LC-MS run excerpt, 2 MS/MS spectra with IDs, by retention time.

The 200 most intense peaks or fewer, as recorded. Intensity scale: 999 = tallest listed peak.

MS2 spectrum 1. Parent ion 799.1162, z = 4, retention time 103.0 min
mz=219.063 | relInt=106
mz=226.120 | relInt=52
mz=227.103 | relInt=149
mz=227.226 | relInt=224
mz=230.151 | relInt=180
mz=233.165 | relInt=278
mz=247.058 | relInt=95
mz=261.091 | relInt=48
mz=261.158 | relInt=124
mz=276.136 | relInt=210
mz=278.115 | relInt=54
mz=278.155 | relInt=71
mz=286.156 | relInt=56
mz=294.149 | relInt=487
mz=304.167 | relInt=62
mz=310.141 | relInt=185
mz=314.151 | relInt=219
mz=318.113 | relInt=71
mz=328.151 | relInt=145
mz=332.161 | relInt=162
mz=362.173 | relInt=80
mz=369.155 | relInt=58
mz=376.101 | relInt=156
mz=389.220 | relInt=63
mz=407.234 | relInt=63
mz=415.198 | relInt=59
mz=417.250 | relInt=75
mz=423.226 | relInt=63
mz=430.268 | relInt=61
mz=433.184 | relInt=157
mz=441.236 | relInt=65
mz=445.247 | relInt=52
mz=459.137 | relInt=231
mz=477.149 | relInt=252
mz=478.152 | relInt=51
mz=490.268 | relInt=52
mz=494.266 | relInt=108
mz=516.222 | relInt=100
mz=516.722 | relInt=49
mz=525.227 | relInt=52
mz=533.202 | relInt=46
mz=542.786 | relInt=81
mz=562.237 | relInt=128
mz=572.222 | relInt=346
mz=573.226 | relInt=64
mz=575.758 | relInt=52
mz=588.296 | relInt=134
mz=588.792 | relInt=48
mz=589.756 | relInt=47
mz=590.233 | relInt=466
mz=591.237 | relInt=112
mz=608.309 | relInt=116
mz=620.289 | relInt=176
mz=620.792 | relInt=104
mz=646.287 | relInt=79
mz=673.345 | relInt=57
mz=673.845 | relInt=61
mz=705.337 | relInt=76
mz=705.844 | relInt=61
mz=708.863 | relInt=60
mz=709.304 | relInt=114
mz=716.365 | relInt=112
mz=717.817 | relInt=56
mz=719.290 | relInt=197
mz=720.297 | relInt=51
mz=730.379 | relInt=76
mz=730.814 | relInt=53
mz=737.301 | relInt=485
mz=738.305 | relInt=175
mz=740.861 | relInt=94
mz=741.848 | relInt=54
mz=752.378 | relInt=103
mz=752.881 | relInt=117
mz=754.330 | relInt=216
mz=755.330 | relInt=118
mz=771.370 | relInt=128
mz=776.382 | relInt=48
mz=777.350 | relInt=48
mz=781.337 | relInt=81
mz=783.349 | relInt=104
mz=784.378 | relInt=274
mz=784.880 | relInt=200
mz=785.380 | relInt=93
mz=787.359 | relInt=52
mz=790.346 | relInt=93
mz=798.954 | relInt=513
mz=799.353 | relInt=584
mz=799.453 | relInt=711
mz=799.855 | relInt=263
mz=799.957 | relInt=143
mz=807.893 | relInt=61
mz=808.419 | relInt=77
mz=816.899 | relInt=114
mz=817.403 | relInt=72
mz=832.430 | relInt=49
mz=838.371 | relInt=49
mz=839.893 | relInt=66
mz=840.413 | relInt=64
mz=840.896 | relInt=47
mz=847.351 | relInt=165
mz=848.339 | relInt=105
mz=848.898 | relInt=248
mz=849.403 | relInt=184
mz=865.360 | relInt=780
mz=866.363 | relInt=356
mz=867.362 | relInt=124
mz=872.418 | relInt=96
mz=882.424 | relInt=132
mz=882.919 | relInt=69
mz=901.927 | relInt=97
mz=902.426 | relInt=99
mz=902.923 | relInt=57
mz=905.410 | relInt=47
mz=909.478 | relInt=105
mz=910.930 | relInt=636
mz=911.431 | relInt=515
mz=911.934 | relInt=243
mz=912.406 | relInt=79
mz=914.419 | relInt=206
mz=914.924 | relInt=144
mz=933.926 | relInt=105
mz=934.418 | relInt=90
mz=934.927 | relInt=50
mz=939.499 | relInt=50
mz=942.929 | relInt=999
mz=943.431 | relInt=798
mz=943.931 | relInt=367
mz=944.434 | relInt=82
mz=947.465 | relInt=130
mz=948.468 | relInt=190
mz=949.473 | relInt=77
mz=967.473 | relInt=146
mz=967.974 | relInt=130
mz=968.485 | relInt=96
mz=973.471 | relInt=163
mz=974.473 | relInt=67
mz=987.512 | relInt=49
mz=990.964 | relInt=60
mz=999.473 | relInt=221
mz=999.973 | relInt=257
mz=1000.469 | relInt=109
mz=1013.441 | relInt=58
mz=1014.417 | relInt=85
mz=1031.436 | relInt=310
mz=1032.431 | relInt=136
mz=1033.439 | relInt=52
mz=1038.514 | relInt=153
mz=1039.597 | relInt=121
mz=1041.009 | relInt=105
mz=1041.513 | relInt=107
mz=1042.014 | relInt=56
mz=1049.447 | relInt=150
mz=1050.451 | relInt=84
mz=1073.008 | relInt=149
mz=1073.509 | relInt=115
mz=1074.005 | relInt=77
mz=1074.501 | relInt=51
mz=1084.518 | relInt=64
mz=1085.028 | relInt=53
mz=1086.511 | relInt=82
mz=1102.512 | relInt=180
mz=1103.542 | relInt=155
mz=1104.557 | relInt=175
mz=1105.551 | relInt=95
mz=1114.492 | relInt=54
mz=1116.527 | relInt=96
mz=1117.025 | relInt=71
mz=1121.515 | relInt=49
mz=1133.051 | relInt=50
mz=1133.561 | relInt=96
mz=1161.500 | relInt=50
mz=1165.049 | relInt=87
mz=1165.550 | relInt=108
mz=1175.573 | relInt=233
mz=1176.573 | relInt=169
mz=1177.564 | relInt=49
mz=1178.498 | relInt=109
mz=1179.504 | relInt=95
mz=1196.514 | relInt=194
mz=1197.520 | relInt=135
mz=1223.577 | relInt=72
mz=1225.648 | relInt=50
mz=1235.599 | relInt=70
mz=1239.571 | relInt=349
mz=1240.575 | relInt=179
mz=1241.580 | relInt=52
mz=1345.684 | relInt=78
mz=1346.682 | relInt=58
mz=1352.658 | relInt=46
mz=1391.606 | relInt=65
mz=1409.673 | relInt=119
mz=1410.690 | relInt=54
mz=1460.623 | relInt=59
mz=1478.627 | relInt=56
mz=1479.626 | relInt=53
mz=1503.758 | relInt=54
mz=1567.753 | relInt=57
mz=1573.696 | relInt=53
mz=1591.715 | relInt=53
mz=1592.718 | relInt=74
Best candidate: C[+45.9877]PETLFQPSFIGMESAGIHETTYNSIM[+15.9949]K
Reliability: highly likely, 90%
Alternative assignments: none
Interpreted peaks: 294.149 -> y2 | 407.234 -> y3 | 494.266 -> y4 | 608.309 -> y5 | 771.370 -> y6 | 872.418 -> y7 | 973.471 -> y8 | 1102.512 -> y9 | 1239.571 -> y10 | 620.289 -> y10 2+ | 1352.658 -> y11 | 1409.673 -> y12 | 705.337 -> y12 2+ | 740.861 -> y13 2+ | 1567.753 -> y14 | 784.378 -> y14 2+ | 848.898 -> y15 2+ | 914.419 -> y16 2+ | 942.929 -> y17 2+ | 999.473 -> y18 2+ | 1073.008 -> y19 2+ | 1116.527 -> y20 2+ | 1165.049 -> y21 2+ | 247.058 -> b2 | 376.101 -> b3 | 477.149 -> b4 | 590.233 -> b5 | 737.301 -> b6 | 865.360 -> b7 | 1049.447 -> b9 | 1196.514 -> b10 | 230.151 -> y2-CH4SO | 276.136 -> y2-H2O | 389.220 -> y3-H2O | 430.268 -> y4-CH4SO | 808.419 -> y7-CH4SO | 1038.514 -> y9-CH4SO | 1175.573 -> y10-CH4SO | 1345.684 -> y12-CH4SO | 673.345 -> y12-CH4SO 2+ | 708.863 -> y13-CH4SO 2+ | 1503.758 -> y14-CH4SO | 752.378 -> y14-CH4SO 2+ | 816.899 -> y15-CH4SO 2+ | 839.893 -> y15-H2O 2+ | 882.424 -> y16-CH4SO 2+ | 905.410 -> y16-H2O 2+ | 910.930 -> y17-CH4SO 2+ | 933.926 -> y17-H2O 2+ | 967.473 -> y18-CH4SO 2+ | 990.964 -> y18-NH3 2+ | 1041.009 -> y19-CH4SO 2+ | 1084.518 -> y20-CH4SO 2+ | 1133.051 -> y21-CH4SO 2+ | 459.137 -> b4-H2O | 572.222 -> b5-H2O | 719.290 -> b6-H2O | 847.351 -> b7-H2O | 848.339 -> b7-NH3 | 1031.436 -> b9-H2O | 1178.498 -> b10-H2O | 219.063 -> a2 | 562.237 -> a5 | 709.304 -> a6 | 226.120 -> internal QP | 227.103 -> internal PE | 233.165 -> internal LF-CO | 261.091 -> internal ME | 261.158 -> internal LF | 278.115 -> internal YN | 310.141 -> internal PET-H2O | 314.151 -> internal PSF-H2O | 318.113 -> internal GME | 328.151 -> internal PET | 332.161 -> internal PSF | 441.236 -> internal PETL | 445.247 -> internal PSFI | 490.268 -> internal TLFQ | 716.365 -> internal PETLFQ | 478.152 -> b4 isotope | 573.226 -> b5-H2O isotope | 591.237 -> b5 isotope | 620.792 -> y10 2+ isotope | 673.845 -> y12-CH4SO 2+ isotope | 705.844 -> y12 2+ isotope | 720.297 -> b6-H2O isotope | 738.305 -> b6 isotope | 752.881 -> y14-CH4SO 2+ isotope | 784.880 -> y14 2+ isotope | 785.380 -> y14 2+ 2nd isotope | 817.403 -> y15-CH4SO 2+ isotope | 849.403 -> y15 2+ isotope | 866.363 -> b7 isotope | 867.362 -> b7 2nd isotope | 882.919 -> y16-CH4SO 2+ isotope | 911.431 -> y17-CH4SO 2+ isotope | 911.934 -> y17-CH4SO 2+ 2nd isotope | 914.924 -> y16 2+ isotope | 943.431 -> y17 2+ isotope | 943.931 -> y17 2+ 2nd isotope | 944.434 -> y17 2+ 3rd isotope | 967.974 -> y18-CH4SO 2+ isotope | 974.473 -> y8 isotope | 999.973 -> y18 2+ isotope | 1000.469 -> y18 2+ 2nd isotope | 1032.431 -> b9-H2O isotope | 1033.439 -> b9-H2O 2nd isotope | 1041.513 -> y19-CH4SO 2+ isotope | 1042.014 -> y19-CH4SO 2+ 2nd isotope | 1050.451 -> b9 isotope | 1073.509 -> y19 2+ isotope | 1074.005 -> y19 2+ 2nd isotope | 1074.501 -> y19 2+ 3rd isotope | 1085.028 -> y20-CH4SO 2+ isotope | 1117.025 -> y20 2+ isotope | 1133.561 -> y21-CH4SO 2+ isotope | 1165.550 -> y21 2+ isotope | 1176.573 -> y10-CH4SO isotope | 1179.504 -> b10-H2O isotope | 1197.520 -> b10 isotope | 1240.575 -> y10 isotope | 1241.580 -> y10 2nd isotope | 1346.682 -> y12-CH4SO isotope

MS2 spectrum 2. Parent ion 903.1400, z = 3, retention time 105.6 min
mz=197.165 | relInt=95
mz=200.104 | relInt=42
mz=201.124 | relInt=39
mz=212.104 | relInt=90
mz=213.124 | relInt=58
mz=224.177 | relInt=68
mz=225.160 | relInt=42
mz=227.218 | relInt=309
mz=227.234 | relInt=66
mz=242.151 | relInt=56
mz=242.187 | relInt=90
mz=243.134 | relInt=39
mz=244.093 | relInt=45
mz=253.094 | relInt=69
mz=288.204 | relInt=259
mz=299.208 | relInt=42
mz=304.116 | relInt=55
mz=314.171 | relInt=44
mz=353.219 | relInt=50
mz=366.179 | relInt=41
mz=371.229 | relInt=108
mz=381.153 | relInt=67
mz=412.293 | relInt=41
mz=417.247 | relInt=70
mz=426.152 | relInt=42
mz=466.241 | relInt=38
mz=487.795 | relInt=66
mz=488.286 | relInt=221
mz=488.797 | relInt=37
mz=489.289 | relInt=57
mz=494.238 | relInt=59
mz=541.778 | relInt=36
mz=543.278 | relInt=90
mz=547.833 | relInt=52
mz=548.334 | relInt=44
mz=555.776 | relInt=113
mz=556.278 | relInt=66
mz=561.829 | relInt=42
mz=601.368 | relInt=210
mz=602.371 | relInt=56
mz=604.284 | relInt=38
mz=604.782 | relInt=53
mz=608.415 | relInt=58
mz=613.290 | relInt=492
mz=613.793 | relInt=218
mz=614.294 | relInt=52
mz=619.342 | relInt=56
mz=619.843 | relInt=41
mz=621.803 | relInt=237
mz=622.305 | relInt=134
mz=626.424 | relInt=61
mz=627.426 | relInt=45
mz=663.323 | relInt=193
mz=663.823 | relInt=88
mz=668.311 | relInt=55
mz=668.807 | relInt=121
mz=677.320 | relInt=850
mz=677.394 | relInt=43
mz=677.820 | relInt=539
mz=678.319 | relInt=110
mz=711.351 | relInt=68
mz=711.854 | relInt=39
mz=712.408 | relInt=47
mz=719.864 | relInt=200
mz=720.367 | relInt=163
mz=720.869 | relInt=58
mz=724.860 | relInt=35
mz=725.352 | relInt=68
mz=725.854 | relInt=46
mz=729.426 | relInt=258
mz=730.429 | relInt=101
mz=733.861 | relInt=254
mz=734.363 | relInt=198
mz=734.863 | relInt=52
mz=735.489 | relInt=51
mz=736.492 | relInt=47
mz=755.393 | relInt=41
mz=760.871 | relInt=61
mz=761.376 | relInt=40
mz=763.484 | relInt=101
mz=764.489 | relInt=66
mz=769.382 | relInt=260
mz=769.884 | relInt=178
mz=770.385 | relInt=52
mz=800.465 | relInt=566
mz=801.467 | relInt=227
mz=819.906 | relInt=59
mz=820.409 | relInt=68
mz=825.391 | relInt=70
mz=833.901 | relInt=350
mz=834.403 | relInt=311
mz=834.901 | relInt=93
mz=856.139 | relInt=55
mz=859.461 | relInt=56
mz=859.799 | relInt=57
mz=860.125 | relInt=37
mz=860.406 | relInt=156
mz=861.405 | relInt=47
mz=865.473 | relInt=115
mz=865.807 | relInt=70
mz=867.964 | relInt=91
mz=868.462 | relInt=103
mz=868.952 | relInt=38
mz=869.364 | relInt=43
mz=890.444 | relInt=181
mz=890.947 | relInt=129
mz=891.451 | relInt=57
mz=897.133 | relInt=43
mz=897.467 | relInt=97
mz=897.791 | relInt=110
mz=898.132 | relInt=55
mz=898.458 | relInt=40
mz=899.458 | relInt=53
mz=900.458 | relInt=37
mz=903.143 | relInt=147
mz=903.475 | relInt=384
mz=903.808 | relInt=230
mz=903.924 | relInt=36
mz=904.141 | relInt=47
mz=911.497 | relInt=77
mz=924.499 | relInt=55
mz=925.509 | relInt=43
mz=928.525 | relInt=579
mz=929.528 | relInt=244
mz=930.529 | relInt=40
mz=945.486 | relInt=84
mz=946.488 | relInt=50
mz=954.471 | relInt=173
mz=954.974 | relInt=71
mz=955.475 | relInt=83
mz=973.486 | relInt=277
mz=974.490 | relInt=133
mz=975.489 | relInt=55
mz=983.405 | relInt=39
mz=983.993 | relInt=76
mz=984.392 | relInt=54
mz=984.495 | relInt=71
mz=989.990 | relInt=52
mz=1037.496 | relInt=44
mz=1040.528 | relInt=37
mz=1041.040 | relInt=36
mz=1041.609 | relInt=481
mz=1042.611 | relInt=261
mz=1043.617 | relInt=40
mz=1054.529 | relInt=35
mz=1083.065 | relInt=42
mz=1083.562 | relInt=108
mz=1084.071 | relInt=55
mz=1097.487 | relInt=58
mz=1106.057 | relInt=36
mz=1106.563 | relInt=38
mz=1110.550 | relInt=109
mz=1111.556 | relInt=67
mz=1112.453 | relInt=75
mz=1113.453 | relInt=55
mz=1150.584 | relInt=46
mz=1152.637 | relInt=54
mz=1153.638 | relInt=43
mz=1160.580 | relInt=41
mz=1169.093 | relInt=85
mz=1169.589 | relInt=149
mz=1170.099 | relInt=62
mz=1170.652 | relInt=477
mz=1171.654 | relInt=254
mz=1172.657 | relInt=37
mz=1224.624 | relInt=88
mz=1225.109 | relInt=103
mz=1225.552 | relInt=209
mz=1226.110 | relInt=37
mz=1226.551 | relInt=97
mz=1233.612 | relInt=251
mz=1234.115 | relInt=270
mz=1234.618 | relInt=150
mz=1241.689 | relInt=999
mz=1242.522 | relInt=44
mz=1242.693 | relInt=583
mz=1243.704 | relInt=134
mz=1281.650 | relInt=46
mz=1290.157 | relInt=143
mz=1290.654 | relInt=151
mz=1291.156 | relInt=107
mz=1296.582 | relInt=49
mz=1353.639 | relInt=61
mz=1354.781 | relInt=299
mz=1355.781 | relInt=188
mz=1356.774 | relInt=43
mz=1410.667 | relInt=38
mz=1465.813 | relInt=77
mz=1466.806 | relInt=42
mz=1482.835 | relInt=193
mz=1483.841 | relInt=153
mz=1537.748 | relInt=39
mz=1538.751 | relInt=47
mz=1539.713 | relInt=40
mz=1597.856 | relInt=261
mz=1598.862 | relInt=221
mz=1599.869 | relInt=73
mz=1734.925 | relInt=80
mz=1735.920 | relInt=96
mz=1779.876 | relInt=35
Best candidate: KLEGDSTELHDQIAELQAQIAELR
Reliability: almost certain, 99%
Alternative assignments: none
PTMs: none; Precursor mass error: +5.8 ppm; Source protein: Myosin-9a isoform X1 (myh9a, A0A8M2BD16)
Interpreted peaks: 288.204 -> y2 | 417.247 -> y3 | 488.286 -> y4 | 601.368 -> y5 | 729.426 -> y6 | 800.465 -> y7 | 928.525 -> y8 | 1041.609 -> y9 | 1170.652 -> y10 | 1241.689 -> y11 | 1354.781 -> y12 | 1482.835 -> y13 | 1597.856 -> y14 | 1734.925 -> y15 | 867.964 -> y15 2+ | 924.499 -> y16 2+ | 1083.065 -> y19 2+ | 1169.093 -> y21 2+ | 1233.612 -> y22 2+ | 1290.157 -> y23 2+ | 242.187 -> b2 | 371.229 -> b3 | 543.278 -> b5 | 860.406 -> b8 | 973.486 -> b9 | 1110.550 -> b10 | 555.776 -> b10 2+ | 613.290 -> b11 2+ | 1353.639 -> b12 | 677.320 -> b12 2+ | 733.861 -> b13 2+ | 1537.748 -> b14 | 769.382 -> b14 2+ | 833.901 -> b15 2+ | 1779.876 -> b16 | 890.444 -> b16 2+ | 954.471 -> b17 2+ | 989.990 -> b18 2+ | 911.497 -> y8-NH3 | 1152.637 -> y10-H2O | 1465.813 -> y13-NH3 | 1160.580 -> y21-NH3 2+ | 1225.109 -> y22-NH3 2+ | 1281.650 -> y23-NH3 2+ | 224.177 -> b2-H2O | 225.160 -> b2-NH3 | 353.219 -> b3-H2O | 604.284 -> b11-H2O 2+ | 604.782 -> b11-NH3 2+ | 668.311 -> b12-H2O 2+ | 668.807 -> b12-NH3 2+ | 724.860 -> b13-H2O 2+ | 725.352 -> b13-NH3 2+ | 760.871 -> b14-NH3 2+ | 825.391 -> b15-NH3 2+ | 945.486 -> a9 | 897.133 -> parent-H2O 3+ | 897.467 -> parent-NH3 3+ | 903.143 -> parent 3+ | 200.104 -> internal QA | 242.151 -> internal QI | 243.134 -> internal LE | 244.093 -> internal DQ | 253.094 -> internal HD | 304.116 -> internal DST | 314.171 -> internal IAE | 366.179 -> internal LHD | 381.153 -> internal HDQ | 494.238 -> internal LHDQ | 489.289 -> y4 isotope | 556.278 -> b10 2+ isotope | 602.371 -> y5 isotope | 613.793 -> b11 2+ isotope | 614.294 -> b11 2+ 2nd isotope | 677.820 -> b12 2+ isotope | 678.319 -> b12 2+ 2nd isotope | 725.854 -> b13-NH3 2+ isotope | 730.429 -> y6 isotope | 734.363 -> b13 2+ isotope | 734.863 -> b13 2+ 2nd isotope | 761.376 -> b14-NH3 2+ isotope | 769.884 -> b14 2+ isotope | 770.385 -> b14 2+ 2nd isotope | 801.467 -> y7 isotope | 834.403 -> b15 2+ isotope | 834.901 -> b15 2+ 2nd isotope | 861.405 -> b8 isotope | 868.462 -> y15 2+ isotope | 890.947 -> b16 2+ isotope | 891.451 -> b16 2+ 2nd isotope | 903.475 -> parent 3+ isotope | 903.808 -> parent 3+ 2nd isotope | 904.141 -> parent 3+ 3rd isotope | 929.528 -> y8 isotope | 930.529 -> y8 2nd isotope | 946.488 -> a9 isotope | 954.974 -> b17 2+ isotope | 955.475 -> b17 2+ 2nd isotope | 974.490 -> b9 isotope | 975.489 -> b9 2nd isotope | 1042.611 -> y9 isotope | 1043.617 -> y9 2nd isotope | 1111.556 -> b10 isotope | 1153.638 -> y10-H2O isotope | 1169.589 -> y21 2+ isotope | 1170.099 -> y21 2+ 2nd isotope | 1171.654 -> y10 isotope | 1172.657 -> y10 2nd isotope | 1234.115 -> y22 2+ isotope | 1234.618 -> y22 2+ 2nd isotope | 1242.693 -> y11 isotope | 1243.704 -> y11 2nd isotope | 1290.654 -> y23 2+ isotope | 1291.156 -> y23 2+ 2nd isotope | 1355.781 -> y12 isotope | 1356.774 -> y12 2nd isotope | 1466.806 -> y13-NH3 isotope | 1483.841 -> y13 isotope | 1538.751 -> b14 isotope | 1598.862 -> y14 isotope | 1599.869 -> y14 2nd isotope | 1735.920 -> y15 isotope

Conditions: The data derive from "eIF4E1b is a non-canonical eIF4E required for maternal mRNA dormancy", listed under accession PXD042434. Sample from Danio rerio. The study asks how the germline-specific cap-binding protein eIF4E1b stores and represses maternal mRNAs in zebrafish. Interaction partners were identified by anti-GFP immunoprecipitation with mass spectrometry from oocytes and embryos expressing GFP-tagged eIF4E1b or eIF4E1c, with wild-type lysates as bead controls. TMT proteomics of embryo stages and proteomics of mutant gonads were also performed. Protease: trypsin. The fragmentation method was HCD.